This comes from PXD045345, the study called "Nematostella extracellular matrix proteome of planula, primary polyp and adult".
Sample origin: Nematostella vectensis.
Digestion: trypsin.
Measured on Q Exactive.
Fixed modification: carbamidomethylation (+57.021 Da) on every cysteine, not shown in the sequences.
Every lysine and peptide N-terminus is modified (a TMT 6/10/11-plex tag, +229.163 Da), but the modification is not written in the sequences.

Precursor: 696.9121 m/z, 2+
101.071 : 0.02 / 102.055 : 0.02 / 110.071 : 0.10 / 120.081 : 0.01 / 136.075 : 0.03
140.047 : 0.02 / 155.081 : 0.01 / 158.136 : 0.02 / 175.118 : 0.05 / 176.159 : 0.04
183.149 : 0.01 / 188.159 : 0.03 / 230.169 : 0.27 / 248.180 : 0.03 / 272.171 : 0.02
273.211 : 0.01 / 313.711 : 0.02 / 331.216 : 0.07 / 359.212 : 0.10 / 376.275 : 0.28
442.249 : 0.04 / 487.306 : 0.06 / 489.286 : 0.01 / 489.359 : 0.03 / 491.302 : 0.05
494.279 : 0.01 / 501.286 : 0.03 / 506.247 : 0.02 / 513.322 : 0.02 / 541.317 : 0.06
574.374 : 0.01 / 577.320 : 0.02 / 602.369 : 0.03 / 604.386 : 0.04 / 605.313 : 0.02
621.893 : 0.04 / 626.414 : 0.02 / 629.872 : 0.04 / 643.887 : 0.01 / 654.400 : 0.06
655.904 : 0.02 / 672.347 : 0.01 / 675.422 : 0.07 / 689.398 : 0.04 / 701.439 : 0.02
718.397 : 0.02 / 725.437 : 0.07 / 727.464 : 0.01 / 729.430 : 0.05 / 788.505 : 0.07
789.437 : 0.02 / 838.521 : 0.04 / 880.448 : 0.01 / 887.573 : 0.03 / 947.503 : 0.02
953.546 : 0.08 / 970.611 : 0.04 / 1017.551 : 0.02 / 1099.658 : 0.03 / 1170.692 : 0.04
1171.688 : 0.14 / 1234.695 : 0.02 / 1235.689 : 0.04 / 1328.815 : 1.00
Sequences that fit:
- EM(ox)VLAIDK - almost certain, 99%
Mods: oxidation on M2
Monoisotopic mass: 1391.8100 Da
Share of listed intensity explained: 41%
Backbone bonds with an ion: 7 of 7
From protein: Uncharacterized protein (NEMVEDRAFT_v1g197457, A7RI46)
Location: 475-482
Taxon: Nematostella vectensis
Measured neutral mass: 1391.810 Da
Peak identities: {"376.275": "y1", "491.302": "y2", "604.386": "y3", "675.422": "y4", "788.505": "y5", "887.573": "y6", "359.212": "b1", "506.247": "b2", "605.313": "b3", "718.397": "b4", "789.437": "b5", "1017.551": "b7", "970.611": "y7-CH4SO", "442.249": "b2-CH4SO", "541.317": "b3-CH4SO", "654.400": "b4-CH4SO", "725.437": "b5-CH4SO", "838.521": "b6-CH4SO", "953.546": "b7-CH4SO", "331.216": "a1", "577.320": "a3", "102.055": "Imm-E", "230.169": "cleaved tag"}